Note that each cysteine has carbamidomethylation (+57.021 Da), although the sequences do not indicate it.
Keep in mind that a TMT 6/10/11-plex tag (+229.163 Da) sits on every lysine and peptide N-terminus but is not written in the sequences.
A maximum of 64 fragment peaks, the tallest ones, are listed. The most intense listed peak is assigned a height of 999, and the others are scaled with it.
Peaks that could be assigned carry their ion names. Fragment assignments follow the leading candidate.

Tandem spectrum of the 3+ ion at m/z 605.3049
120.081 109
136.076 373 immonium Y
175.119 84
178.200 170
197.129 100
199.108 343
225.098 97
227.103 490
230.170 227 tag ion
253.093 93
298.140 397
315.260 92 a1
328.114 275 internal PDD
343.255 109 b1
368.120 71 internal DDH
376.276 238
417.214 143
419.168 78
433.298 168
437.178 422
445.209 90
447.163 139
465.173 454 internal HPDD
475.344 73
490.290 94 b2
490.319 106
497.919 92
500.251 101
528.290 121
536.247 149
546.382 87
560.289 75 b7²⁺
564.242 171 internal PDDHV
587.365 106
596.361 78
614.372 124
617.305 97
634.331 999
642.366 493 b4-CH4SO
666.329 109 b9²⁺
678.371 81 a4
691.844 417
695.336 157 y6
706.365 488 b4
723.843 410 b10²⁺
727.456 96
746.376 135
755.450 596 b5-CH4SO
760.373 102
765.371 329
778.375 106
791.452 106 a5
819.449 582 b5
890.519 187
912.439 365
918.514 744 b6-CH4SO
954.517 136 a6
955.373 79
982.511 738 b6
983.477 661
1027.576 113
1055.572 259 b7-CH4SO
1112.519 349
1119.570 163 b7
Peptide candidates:
- LM(ox)SELYHPDDHVL (99%)
PTMs: oxidation on M2
Formula: C78[13C]4H125N18[15N]O25S
Theoretical neutral mass: 1812.8919 Da
Bond coverage: 8 of 12
Taxon: Mus musculus
Stretches of unproven order: S3-E4, P8-D9, H11-L13

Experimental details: Sample organism: Mus musculus. Conditions of this sample: run type: fraction series; material: liver; genotype: Hlcs floxed; time: 24 h fasted; tmt mix: eGFP-injected control and iCre-injected Hlcs liver knockout; fraction: 18. The digestion used trypsin. Setup: Orbitrap Fusion Lumos, HCD.